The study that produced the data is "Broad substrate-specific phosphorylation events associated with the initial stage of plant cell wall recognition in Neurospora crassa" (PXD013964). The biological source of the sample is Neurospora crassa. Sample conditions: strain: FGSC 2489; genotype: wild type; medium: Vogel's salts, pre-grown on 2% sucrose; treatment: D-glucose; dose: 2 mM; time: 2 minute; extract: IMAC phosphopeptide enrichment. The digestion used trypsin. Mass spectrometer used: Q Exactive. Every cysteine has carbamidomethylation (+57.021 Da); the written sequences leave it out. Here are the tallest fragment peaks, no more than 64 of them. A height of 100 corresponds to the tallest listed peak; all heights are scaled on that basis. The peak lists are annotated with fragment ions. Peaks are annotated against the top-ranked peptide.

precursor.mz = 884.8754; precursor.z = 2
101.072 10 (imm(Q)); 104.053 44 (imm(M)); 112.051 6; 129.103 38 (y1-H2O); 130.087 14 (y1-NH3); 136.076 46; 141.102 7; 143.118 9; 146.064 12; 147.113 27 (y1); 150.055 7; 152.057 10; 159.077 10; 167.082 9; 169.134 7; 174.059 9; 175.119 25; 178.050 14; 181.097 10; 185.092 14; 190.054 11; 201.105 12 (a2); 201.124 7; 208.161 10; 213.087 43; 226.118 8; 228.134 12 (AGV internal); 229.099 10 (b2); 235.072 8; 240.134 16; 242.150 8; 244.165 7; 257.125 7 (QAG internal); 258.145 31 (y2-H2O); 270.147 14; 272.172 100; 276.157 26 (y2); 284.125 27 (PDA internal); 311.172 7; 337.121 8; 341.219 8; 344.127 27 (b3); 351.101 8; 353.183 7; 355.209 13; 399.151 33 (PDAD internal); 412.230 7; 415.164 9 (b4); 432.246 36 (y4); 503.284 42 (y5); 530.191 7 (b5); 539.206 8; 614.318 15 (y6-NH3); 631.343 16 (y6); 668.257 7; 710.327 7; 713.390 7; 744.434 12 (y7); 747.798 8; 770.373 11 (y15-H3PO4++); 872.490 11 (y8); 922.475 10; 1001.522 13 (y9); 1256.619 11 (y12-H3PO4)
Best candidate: MPDADS[Phospho]AEQLQAGVEK
Reliability: 99%
Alternatives: none in contention
Modifications: phosphorylation on S6; Molecular formula: C69H114N19O31PS; Calculated mass: 1767.7386 Da; Share of listed intensity explained: 48%; Bonds covered: 12 of 15; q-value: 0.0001; Source protein: Rhodopsin domain-containing protein (NCU04931, Q7S3T6); Protein's organism: Neurospora crassa